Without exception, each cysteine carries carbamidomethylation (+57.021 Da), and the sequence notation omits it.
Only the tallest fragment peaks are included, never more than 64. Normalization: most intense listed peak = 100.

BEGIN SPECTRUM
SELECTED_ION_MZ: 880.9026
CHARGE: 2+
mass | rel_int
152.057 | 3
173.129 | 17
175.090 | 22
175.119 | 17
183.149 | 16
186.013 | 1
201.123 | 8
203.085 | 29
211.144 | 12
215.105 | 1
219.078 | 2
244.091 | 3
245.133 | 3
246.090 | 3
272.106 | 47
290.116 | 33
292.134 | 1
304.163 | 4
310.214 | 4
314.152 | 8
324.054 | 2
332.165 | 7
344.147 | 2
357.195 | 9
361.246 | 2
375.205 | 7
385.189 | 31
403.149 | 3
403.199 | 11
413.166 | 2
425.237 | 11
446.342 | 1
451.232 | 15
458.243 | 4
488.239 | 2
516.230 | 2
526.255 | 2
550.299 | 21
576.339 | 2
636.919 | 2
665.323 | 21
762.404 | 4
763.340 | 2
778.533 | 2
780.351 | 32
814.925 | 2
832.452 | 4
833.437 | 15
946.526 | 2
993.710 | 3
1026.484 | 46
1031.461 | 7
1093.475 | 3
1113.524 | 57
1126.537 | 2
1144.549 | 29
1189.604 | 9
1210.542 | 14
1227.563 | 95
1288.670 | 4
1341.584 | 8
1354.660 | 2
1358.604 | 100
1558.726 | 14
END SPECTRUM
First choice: AMSIMNSFVN[+0.9840]DVFER
Posterior probability: 99%
PTMs: deamidation on N10
Chemical formula: C76H117N19O25S2
Monoisotopic mass: 1759.7909 Da
Precursor error: -0.2 ppm
Bonds covered: 12 of 14
Neutral mass: 1759.791 Da
Residues the ladder does not order: A1-M2, F8-V9
Marked peaks: 173.13 is int SI-CO | 175.09 is a2 | 175.12 is y1 | 201.12 is int SI | 203.09 is b2 | 219.08 is int MS | 245.13 is int IM | 246.09 is int MN | 272.11 is b3-H2O | 290.12 is b3 | 304.16 is y2 | 314.15 is int MSI-H2O | 332.17 is int MSI | 375.21 is a4 | 385.19 is b4-H2O | 403.20 is b4 | 451.23 is y3 | 516.23 is b5-H2O | 550.30 is y4 | 665.32 is y5 | 780.35 is y6 | 1026.48 is y8 | 1113.52 is y9 | 1210.54 is y10-NH3 | 1227.56 is y10 | 1341.58 is y11-NH3 | 1358.60 is y11 | 1558.73 is y13

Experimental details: The origin of the sample is Caenorhabditis elegans. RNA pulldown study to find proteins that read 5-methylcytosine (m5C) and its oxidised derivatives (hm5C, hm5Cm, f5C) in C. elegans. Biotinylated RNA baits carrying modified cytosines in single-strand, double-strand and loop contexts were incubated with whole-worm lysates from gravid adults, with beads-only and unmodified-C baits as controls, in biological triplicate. Experimental condition: material: whole worm lysate, RNA bait pulldown; time: gravid adult; medium: NGM plates with E. coli HB101. Digestion enzyme: trypsin. The instrument in this experiment was Q Exactive. Processing: isotope clusters collapsed and converted to charge 1; other peaks left as measured.